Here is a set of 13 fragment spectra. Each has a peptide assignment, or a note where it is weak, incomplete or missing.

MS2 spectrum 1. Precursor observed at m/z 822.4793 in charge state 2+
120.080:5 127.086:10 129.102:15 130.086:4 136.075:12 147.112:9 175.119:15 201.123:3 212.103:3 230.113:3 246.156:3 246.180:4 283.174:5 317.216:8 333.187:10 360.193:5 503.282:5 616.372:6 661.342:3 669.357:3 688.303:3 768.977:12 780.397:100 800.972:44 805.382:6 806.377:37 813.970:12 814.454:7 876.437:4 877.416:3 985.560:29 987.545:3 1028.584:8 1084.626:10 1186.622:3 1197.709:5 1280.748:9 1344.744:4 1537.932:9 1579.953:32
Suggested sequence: K[+43.0058]KM[+15.9949]LVGVNVLADAVK
Probability: 0.80
Other candidates: KK[+43.0058]M[+15.9949]LVGVNVLADAVK, 0.05
Assigned peaks, taking the likeliest candidate:
129.102,y1-H2O+
130.086,y1-NH3+
147.112,y1+
246.180,y2+
283.174,b2-NH3+
317.216,y3+
360.193,int. M[+15.9949]LV
503.282,y5+
985.560,y10+
1028.584,b9+
1084.626,y11+
1197.709,y12+
1280.748,y13-CH4SO+
1344.744,y13+

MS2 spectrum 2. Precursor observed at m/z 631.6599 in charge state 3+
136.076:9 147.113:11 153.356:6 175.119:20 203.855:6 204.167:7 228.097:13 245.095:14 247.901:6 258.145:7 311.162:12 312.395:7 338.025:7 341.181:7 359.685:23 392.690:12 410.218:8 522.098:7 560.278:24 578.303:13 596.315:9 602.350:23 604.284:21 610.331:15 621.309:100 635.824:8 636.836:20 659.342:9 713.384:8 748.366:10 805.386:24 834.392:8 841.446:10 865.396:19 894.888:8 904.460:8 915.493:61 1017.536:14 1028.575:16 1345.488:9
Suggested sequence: HTK[+43.0058]PNPM[+15.9949]LGQQGGIVEK
Probability: 0.40
Other candidates: something unlisted, 0.60
Assigned peaks:
147.113,y1+
245.095,int. PM[+15.9949]
258.145,y2-H2O+
311.162,b5++
359.685,b6++
410.218,b3+
602.350,y6+
604.284,b5-NH3+
610.331,prec-CH4SO+++
621.309,b5+
636.836,y12++
713.384,y7-NH3+
841.446,y8-NH3+
865.396,b7+
915.493,y9+
1028.575,y10+

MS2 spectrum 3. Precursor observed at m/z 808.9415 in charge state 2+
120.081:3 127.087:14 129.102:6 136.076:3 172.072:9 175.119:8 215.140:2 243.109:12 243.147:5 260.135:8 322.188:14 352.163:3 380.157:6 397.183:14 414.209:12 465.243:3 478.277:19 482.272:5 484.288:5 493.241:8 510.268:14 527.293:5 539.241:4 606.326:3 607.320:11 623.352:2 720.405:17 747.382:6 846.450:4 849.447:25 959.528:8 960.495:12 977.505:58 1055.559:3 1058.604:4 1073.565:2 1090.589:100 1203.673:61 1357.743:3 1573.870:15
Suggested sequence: GNAK[+43.0058]IIQELEGVFR
Probability: 0.90
Other candidates: nothing close
Assigned peaks:
120.081,Imm-F
172.072,b2+
175.119,y1+
243.109,b3+
243.147,int. AK[+43.0058]
322.188,y2+
397.183,b4-NH3+
414.209,b4+
478.277,y4+
510.268,b5-NH3+
527.293,b5+
607.320,y5+
623.352,b6-NH3+
720.405,y6+
849.447,y7+
977.505,y8+
1073.565,y9-NH3+
1090.589,y9+
1203.673,y10+
1357.743,y11-NH3+

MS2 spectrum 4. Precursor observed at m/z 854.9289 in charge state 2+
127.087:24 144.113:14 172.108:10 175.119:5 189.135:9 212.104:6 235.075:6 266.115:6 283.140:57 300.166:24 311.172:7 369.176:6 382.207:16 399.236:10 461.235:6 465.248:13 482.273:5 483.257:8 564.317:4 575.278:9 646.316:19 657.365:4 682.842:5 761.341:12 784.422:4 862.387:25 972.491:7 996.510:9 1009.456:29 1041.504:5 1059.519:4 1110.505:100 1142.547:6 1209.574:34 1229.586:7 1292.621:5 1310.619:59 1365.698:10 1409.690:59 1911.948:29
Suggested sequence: K[+43.0058]QVTVTFTDANGEQK
Probability: 0.90
Other candidates: nothing close
Assigned peaks:
144.113,a1+
283.140,b2-NH3+
300.166,b2+
382.207,b3-NH3+
399.236,b3+
461.235,y4+
482.273,b4-H2O+
483.257,b4-NH3+
575.278,y5+
646.316,y6+
761.341,y7+
862.387,y8+
1009.456,y9+
1110.505,y10+
1209.574,y11+
1292.621,y12-H2O+
1310.619,y12+
1409.690,y13+

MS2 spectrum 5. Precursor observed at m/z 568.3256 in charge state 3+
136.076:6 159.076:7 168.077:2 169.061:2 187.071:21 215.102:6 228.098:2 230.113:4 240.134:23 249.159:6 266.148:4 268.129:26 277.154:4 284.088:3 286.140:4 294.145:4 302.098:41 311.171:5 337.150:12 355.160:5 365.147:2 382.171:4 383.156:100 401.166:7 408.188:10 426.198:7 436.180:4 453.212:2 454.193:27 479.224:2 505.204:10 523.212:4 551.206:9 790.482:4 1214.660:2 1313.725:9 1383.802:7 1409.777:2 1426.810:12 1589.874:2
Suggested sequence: LYIVQARPETVK[+43.0058]SR
Probability: 0.30
Other candidates: something unlisted, 0.70
Assigned peaks:
136.076,Imm-Y
249.159,a2+
277.154,b2+
1214.660,y10+
1313.725,y11+
1409.777,y12-NH3+
1426.810,y12+
1589.874,y13+

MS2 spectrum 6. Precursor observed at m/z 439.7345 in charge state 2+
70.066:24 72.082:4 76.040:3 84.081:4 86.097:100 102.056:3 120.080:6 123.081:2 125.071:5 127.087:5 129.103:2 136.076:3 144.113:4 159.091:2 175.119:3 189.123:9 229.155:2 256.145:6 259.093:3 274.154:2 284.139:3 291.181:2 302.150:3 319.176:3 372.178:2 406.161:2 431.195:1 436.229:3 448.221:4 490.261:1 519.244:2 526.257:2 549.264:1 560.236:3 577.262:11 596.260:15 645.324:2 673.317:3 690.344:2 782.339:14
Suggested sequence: K[+43.0058]FEELLG
Probability: 0.70
Other candidates: [+43.0058]-KFEELLG, 0.15
Assigned peaks, taking the likeliest candidate:
76.040,y1+
86.097,Imm-L/I
102.056,Imm-E
120.080,Imm-F
144.113,a1+
189.123,y2+
259.093,int. EE
291.181,a2+
302.150,b2-NH3+
319.176,b2+
372.178,int. EEL
406.161,int. FEE
431.195,b3-NH3+
448.221,b3+
519.244,int. FEEL
549.264,a4+
560.236,b4-NH3+
577.262,b4+
673.317,b5-NH3+
690.344,b5+

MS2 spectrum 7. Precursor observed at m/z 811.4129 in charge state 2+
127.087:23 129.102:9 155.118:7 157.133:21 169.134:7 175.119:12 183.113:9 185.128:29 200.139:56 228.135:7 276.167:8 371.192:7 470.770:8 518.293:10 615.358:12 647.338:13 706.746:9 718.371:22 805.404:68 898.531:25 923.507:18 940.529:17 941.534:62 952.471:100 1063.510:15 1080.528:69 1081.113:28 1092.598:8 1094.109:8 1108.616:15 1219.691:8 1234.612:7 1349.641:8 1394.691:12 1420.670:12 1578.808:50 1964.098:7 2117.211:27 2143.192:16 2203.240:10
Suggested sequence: ALADK[+43.0058]QFSAEELTR
Probability: 0.90
Other candidates: nothing close
Assigned peaks:
157.133,a2+
175.119,y1+
185.128,b2+
276.167,y2+
371.192,b4+
518.293,y4+
647.338,y5+
718.371,y6+
805.404,y7+
952.471,y8+
1063.510,y9-NH3+
1080.528,y9+
1234.612,y10-NH3+
1349.641,y11-NH3+
1420.670,y12-NH3+

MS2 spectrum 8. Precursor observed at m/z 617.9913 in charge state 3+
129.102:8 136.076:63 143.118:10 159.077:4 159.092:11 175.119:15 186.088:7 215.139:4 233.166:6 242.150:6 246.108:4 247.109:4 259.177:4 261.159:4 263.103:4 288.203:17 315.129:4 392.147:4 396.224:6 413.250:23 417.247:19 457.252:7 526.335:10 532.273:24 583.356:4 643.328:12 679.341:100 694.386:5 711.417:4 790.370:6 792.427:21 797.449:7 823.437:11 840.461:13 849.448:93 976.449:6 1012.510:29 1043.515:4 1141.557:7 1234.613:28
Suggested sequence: LQK[+43.0058]IGQEYGIFDEIR
Probability: 0.90
Other candidates: nothing close
Assigned peaks:
136.076,Imm-Y
175.119,y1+
186.088,int. GQ
233.166,int. IF-CO
242.150,b2+
261.159,int. IF
263.103,int. FD
288.203,y2+
315.129,int. GQE
392.147,int. FDE
396.224,b3-NH3+
413.250,b3+
417.247,y3+
526.335,b4+
532.273,y4+
583.356,b5+
679.341,y5+
694.386,b6-NH3+
711.417,b6+
792.427,y6+
823.437,b7-NH3+
840.461,b7+
849.448,y7+
1012.510,y8+
1043.515,b9-NH3+
1141.557,y9+

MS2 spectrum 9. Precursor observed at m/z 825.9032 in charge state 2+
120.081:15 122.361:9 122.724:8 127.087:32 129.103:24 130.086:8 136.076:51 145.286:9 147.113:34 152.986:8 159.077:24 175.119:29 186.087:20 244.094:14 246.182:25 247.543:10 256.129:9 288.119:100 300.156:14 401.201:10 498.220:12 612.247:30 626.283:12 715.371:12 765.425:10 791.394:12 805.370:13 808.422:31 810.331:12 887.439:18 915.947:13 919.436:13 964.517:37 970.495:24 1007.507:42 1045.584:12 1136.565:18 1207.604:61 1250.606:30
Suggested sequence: TGELNEAQFDEK[+43.0058]VK
Probability: 0.85
Other candidates: something unlisted, 0.15
Assigned peaks:
120.081,Imm-F
129.103,y1-H2O+
130.086,y1-NH3+
147.113,y1+
159.077,b2+
244.094,int. NE
246.182,y2+
288.119,b3+
300.156,int. GEL
401.201,b4+
498.220,b5-NH3+
626.283,b6-H2O+
791.394,y6-NH3+
808.422,y6+
1007.507,y8+
1136.565,y9+
1250.606,y10+

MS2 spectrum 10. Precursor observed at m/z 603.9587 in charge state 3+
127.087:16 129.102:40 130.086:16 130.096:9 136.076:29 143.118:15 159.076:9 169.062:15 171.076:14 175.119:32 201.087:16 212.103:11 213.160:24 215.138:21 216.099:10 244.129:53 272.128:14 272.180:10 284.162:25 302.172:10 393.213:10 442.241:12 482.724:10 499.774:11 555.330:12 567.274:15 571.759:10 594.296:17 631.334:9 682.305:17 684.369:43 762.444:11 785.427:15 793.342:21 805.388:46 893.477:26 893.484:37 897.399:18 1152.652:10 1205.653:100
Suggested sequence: [+57.0215]-LRDLETQSQDGTFDK
Probability: 0.35
Other candidates: LRD[+57.0215]LETQSQDGTFDK, 0.35; something unlisted, 0.30
Assigned peaks, taking the likeliest candidate:
129.102,y1-H2O+
130.086,y1-NH3+
143.118,a1+
244.129,y2-H2O+
393.213,b6++
442.241,b3+
555.330,b4+
567.274,y5+
682.305,y6+
684.369,b5+
785.427,b6+
793.342,y7-NH3+
897.399,y8+

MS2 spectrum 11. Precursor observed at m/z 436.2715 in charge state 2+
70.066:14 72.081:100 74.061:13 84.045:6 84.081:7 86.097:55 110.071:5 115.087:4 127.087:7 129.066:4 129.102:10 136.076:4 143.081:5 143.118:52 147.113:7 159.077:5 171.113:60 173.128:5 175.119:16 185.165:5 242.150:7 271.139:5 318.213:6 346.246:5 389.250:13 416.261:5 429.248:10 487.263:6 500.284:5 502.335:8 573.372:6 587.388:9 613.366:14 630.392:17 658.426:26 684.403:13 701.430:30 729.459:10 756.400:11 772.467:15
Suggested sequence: VAAGAIAK[+43.0058]K
Probability: 0.90
Other candidates: nothing close
Assigned peaks:
72.081,Imm-V
84.081,Imm-K-NH3
86.097,Imm-L/I
115.087,int. AA-CO
129.066,int. AG
129.102,y1-H2O+
143.081,int. AA
143.118,a2+
147.113,y1+
171.113,b2+
242.150,b3+
271.139,int. AAGA
318.213,y2+
389.250,y3+
502.335,y4+
573.372,y5+
613.366,y6-NH3+
630.392,y6+
684.403,y7-NH3+
701.430,y7+
772.467,y8+

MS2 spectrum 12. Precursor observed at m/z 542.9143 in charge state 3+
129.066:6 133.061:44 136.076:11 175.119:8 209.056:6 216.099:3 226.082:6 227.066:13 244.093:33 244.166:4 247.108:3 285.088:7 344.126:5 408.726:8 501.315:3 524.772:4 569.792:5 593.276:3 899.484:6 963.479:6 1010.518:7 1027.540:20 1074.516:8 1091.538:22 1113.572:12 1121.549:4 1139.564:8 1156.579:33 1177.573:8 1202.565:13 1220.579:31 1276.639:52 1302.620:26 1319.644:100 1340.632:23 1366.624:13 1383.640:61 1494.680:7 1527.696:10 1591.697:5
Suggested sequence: DQYEQM[+15.9949]AEK[+43.0058]NRR
Probability: 0.65
Other candidates: something unlisted, 0.35
Assigned peaks:
136.076,Imm-Y
175.119,y1+
216.099,a2+
226.082,b2-H2O+
227.066,b2-NH3+
244.093,b2+
408.726,y6++
899.484,y7-CH4SO+
963.479,y7+
1027.540,y8-CH4SO+
1074.516,y8-NH3+
1091.538,y8+
1156.579,y9-CH4SO+
1202.565,y9-H2O+
1220.579,y9+
1319.644,y10-CH4SO+
1366.624,y10-NH3+
1383.640,y10+
1494.680,y11-NH3+

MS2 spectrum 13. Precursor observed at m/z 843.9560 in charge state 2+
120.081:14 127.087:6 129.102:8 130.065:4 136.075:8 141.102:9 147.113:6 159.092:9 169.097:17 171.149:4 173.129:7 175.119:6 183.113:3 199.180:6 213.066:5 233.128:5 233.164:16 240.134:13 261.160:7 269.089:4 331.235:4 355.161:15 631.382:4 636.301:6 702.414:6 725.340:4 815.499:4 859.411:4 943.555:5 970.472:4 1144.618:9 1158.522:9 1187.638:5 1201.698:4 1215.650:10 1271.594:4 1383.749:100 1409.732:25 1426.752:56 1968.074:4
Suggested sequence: FLPAADEQIAK[+43.0058]EALK
Probability: 0.90
Other candidates: nothing close
Assigned peaks:
120.081,Imm-F
129.102,y1-H2O+
147.113,y1+
233.164,a2+
240.134,int. PAA
261.160,b2+
331.235,y3+
355.161,int. PAAD
631.382,y5+
702.414,y6+
815.499,y7+
943.555,y8+
1187.638,y10+
1426.752,y13+

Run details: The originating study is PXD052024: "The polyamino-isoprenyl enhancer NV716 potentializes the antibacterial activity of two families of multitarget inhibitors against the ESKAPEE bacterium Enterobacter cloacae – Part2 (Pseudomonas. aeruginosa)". Sample source (organism): Pseudomonas aeruginosa BWHPSA046. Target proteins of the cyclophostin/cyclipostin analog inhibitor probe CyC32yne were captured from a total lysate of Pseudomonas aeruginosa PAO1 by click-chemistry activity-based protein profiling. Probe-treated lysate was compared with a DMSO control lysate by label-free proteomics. The sample was digested using trypsin. Instrument: Q Exactive Plus. These are deconvoluted peaks, so an ion of higher charge, the precursor included, can appear at its 1+ m/z.